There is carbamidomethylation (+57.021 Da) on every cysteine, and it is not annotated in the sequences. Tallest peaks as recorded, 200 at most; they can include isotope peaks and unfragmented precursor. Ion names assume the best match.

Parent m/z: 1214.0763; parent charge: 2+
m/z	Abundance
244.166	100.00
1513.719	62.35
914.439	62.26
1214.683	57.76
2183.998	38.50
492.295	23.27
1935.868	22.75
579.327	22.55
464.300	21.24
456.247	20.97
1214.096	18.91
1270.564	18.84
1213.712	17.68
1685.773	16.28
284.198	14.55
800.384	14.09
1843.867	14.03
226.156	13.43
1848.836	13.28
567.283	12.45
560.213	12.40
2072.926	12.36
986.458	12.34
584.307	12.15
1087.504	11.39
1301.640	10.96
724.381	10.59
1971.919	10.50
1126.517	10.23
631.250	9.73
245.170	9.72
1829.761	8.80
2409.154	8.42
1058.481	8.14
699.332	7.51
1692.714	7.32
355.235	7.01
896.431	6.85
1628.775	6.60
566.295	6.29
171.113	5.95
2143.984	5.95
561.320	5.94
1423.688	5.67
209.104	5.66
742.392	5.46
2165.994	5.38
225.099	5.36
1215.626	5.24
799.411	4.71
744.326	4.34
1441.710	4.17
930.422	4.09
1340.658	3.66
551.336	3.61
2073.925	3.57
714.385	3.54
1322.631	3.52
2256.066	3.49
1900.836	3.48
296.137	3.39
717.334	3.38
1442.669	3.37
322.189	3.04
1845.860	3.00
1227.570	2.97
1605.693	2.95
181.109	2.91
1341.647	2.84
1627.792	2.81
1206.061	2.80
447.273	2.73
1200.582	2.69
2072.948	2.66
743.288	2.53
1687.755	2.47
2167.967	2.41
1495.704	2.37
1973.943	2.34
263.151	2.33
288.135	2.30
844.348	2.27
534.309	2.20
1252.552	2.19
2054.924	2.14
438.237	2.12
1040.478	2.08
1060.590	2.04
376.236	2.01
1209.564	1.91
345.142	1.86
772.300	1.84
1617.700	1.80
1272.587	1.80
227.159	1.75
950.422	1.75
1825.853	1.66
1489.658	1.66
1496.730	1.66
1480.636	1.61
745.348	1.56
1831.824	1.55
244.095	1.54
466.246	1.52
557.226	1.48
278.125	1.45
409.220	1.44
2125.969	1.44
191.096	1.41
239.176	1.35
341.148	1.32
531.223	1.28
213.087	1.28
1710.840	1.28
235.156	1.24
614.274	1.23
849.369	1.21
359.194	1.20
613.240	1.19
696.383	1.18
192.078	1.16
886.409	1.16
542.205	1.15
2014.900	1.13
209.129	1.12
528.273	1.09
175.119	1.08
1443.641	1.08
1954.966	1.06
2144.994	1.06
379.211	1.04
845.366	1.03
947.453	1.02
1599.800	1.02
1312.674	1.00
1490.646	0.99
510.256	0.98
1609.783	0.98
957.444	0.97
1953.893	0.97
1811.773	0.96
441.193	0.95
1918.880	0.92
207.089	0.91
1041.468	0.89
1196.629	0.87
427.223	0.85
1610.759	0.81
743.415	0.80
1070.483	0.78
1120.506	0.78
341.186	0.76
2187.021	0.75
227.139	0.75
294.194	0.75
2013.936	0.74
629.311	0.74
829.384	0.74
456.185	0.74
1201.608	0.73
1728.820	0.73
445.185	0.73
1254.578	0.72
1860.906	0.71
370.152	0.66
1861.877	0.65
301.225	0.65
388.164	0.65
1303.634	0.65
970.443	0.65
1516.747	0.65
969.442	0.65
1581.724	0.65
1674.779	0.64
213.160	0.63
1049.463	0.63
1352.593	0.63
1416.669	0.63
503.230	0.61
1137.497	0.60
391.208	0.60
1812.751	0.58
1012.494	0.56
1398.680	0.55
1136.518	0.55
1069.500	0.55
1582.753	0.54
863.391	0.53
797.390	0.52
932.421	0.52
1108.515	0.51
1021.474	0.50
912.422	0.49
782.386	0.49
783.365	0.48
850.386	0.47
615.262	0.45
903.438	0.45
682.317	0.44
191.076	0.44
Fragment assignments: b2 = 171.113, AH-CO internal = 181.109, HS-H2O internal = 207.089, AH internal = 209.104, DP internal = 213.087, VI internal = 213.160, HS internal = 225.099, y2-H2O = 226.156, y2-NH3 = 227.139, y2-H2O M+1 = 227.159, DQ internal = 244.095, y2 = 244.166, y2 M+1 = 245.170, AHS-H2O internal = 278.125, b3 = 284.198, TW internal = 288.135, AHS internal = 296.137, IAH internal = 322.189, DQP internal = 341.148, y3-H2O = 341.186, TDQ internal = 345.142, b4 = 355.235, y3 = 359.194, HSY-H2O internal = 370.152, HSY internal = 388.164, IAHS internal = 409.220, PDTL internal = 427.223, y4-H2O = 438.237, HSYG internal = 445.185, y4 = 456.247, a5 = 464.300, b5 = 492.295, WTDQ internal = 531.223, a6 = 551.336, b6-H2O = 561.320, y5-H2O = 566.295, y5-NH3 = 567.283, b6 = 579.327, y5 = 584.307, y6 = 699.332, b7-H2O = 724.381, b7 = 742.392, b8 = 799.411, y7 = 800.384, b9-H2O = 896.431, b9 = 914.439, y8-NH3 = 969.442, y8-NH3 M+1 = 970.443, y8 = 986.458, y9-H2O = 1069.500, y9-NH3 = 1070.483, y9 = 1087.504, b11-H2O = 1108.515, y20-NH3++ = 1120.506, b11 = 1126.517, y10 = 1200.582, b12-H2O = 1209.564, b12 = 1227.570, y11 = 1301.640, b13-H2O = 1322.631, b13 = 1340.658, y12 = 1416.669, b14-H2O = 1423.688, b14 = 1441.710, y13-H2O = 1495.704, y13 = 1513.719, b15-H2O = 1609.783, b15 = 1627.792, y15 = 1685.773, b16 = 1728.820, b17-H2O = 1825.853, y16-NH3 = 1831.824, b17 = 1843.867, y16 = 1848.836, y17 = 1935.868, b18-H2O = 1953.893, b18 = 1971.919, y18-H2O = 2054.924, y18 = 2072.926, y18 M+1 = 2073.925, y19-H2O = 2125.969, y19 = 2143.984, y19 M+1 = 2144.994, b20-H2O = 2165.994, b20 = 2183.998
Rank 1: AVIAHSYGDPDTLTWTDQPDPK
Estimated confidence: 0.99
PTMs: none
Molecular formula: C108H159N27O37
Error: -0.4 ppm
Organism: Streptomyces rimosus
Stretches of unproven order: A1-V2, P21-K22

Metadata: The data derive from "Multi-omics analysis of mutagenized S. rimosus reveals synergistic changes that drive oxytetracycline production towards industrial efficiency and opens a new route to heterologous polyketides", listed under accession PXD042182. The sample material stems from Streptomyces rimosus subsp. rimosus. Conditions of this sample: material: cells. Protease for the digest: trypsin. Note that the instrument was Q Exactive HF. Multiply charged fragments may be listed at their singly charged m/z, since the data were charge-deconvoluted.